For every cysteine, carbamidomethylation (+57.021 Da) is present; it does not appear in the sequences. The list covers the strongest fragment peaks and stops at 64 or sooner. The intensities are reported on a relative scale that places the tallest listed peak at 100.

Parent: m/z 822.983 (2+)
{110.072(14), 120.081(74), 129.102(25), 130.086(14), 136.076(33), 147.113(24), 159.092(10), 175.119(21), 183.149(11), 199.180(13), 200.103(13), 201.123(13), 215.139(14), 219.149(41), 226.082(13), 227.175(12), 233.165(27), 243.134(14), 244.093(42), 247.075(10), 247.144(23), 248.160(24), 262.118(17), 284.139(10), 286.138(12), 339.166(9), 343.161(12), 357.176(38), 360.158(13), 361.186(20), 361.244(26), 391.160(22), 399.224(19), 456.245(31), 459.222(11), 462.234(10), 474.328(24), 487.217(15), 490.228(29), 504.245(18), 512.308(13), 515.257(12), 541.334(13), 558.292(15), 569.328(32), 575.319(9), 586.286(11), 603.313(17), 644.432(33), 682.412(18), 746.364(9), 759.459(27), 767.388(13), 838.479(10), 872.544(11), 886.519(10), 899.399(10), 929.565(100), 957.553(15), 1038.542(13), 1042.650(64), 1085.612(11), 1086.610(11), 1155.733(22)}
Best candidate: VFNELIGIDGIIITK
Match probability: 99%
PTMs: none | Elemental formula: C77H129N17O22 | Theoretical neutral mass: 1643.9498 Da | Intensity explained: 67% | Bonds covered: 12 of 14 | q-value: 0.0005 | Observed mass: 1643.951 Da
Explained peaks:
{110.072(14) none, 120.081(74) imm F, 129.102(25) y1-H2O+, 130.086(14) y1-NH3+, 136.076(33) none, 147.113(24) y1+, 159.092(10) none, 175.119(21) none, 183.149(11) none, 199.180(13) int. LI-CO, 200.103(13) none, 201.123(13) none, 215.139(14) int. IT, 219.149(41) a2+, 226.082(13) int. NE-H2O, 227.175(12) int. LI, 233.165(27) none, 243.134(14) int. EL, 244.093(42) int. NE, 247.075(10) none, 247.144(23) b2+, 248.160(24) y2+, 262.118(17) int. FN, 284.139(10) none, 286.138(12) int. GID, 339.166(9) int. NEL-H2O, 343.161(12) int. GIDG, 357.176(38) int. NEL, 360.158(13) none, 361.186(20) b3+, 361.244(26) y3+, 391.160(22) int. FNE, 399.224(19) int. IGID, 456.245(31) none, 459.222(11) none, 462.234(10) a4+, 474.328(24) y4+, 487.217(15) none, 490.228(29) b4+, 504.245(18) int. FNEL, 512.308(13) none, 515.257(12) none, 541.334(13) none, 558.292(15) none, 569.328(32) none, 575.319(9) a5+, 586.286(11) b5-NH3+, 603.313(17) b5+, 644.432(33) y6+, 682.412(18) none, 746.364(9) none, 759.459(27) y7+, 767.388(13) none, 838.479(10) none, 872.544(11) y8+, 886.519(10) none, 899.399(10) none, 929.565(100) y9+, 957.553(15) none, 1038.542(13) none, 1042.650(64) y10+, 1085.612(11) none, 1086.610(11) none, 1155.733(22) y11+}

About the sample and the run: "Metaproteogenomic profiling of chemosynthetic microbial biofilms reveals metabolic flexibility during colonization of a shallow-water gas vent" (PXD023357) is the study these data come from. Conditions of this sample: organism: microbial mat metagenome (Epsilon- and Gammaproteobacteria); material: filamentous microbial biofilm; setting: shallow-water marine gas vent, about 3 m depth; extract: total protein, Laemmli buffer and urea, in-gel trypsin digest; method: label-free nanoLC-MS/MS, C18, Q Exactive HF, data-dependent acquisition. Enzymatic digestion was performed using trypsin.